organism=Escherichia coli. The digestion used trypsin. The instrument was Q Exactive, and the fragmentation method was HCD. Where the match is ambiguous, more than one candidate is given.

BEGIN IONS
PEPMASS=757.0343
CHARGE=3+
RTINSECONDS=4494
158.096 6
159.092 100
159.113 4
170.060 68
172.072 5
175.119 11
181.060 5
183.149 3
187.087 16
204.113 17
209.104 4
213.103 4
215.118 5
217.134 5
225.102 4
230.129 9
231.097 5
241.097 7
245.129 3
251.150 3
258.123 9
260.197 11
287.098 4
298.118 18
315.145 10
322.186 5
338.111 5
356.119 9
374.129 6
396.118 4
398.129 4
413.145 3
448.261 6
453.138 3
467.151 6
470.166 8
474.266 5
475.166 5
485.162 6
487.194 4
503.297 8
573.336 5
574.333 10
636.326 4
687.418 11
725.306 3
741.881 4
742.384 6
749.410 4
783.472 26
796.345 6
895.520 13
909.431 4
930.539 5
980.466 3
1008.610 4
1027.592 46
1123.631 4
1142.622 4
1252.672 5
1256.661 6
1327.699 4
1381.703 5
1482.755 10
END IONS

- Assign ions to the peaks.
  159.092 imm(W); 260.197 y2; 287.098 internal-DGN; 298.118 b2-NH3; 315.145 b2; 322.186 internal-IHA; 374.129 internal-DGNS; 413.145 b3-NH3; 448.261 y8 2+; 470.166 b4-NH3; 475.166 internal-TEED; 487.194 b4; 503.297 y4; 574.333 y5; 687.418 y6; 741.881 y13 2+; 742.384 y13 2+ M+1; 895.520 y8; 1008.610 y9; 1123.631 y10; 1252.672 y11; 1381.703 y12; 1482.755 y13

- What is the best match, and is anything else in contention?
  1) WQDGNSVTEEDIHALAGWLK, 99%

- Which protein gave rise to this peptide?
  Aconitate hydratase A (acnA, P25516), residues 52 to 71.

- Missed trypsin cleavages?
  No.

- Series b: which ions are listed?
  b2 and b4.